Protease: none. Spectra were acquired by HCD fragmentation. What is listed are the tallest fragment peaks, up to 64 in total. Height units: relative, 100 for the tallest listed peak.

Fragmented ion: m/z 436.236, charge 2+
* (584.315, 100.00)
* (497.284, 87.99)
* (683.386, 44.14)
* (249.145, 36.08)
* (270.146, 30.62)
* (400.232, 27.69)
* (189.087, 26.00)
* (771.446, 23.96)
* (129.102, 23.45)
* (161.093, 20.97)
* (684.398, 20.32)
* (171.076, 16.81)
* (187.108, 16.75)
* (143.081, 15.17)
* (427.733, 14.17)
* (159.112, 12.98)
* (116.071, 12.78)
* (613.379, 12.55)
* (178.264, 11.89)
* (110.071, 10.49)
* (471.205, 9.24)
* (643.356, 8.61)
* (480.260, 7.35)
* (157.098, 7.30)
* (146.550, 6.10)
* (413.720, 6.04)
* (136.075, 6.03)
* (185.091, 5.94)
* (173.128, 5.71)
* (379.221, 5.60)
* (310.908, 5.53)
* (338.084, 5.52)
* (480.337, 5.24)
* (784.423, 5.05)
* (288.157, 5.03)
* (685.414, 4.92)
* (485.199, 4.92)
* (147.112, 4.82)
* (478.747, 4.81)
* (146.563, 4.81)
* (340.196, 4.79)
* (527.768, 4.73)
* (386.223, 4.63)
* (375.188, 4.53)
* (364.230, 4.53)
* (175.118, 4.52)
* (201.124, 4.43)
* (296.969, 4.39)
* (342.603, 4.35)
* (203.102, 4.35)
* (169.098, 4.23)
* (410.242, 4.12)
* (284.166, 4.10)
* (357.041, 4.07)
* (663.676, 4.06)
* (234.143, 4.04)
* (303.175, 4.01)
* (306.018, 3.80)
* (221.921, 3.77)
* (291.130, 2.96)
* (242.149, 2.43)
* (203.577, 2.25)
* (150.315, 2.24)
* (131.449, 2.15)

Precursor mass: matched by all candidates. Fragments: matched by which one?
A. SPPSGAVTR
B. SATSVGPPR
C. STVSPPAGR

STVSPPAGR, choice C. Ion matches (b and y): 3 for A, 2 for B and 11 for C.

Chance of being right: 0.99
Fragment annotation:
175.12: y1
303.18: y3
400.23: y4
497.28: y5
249.15: y5²⁺
584.32: y6
683.39: y7
784.42: y8
189.09: b2
288.16: b3
375.19: b4
480.26: y5-NH3
171.08: b2-H2O
270.15: b3-H2O
161.09: a2
157.10: int SP-CO
159.11: int VS-CO
169.10: int PA
173.13: int TV-CO
185.09: int SP
187.11: int VS
201.12: int TV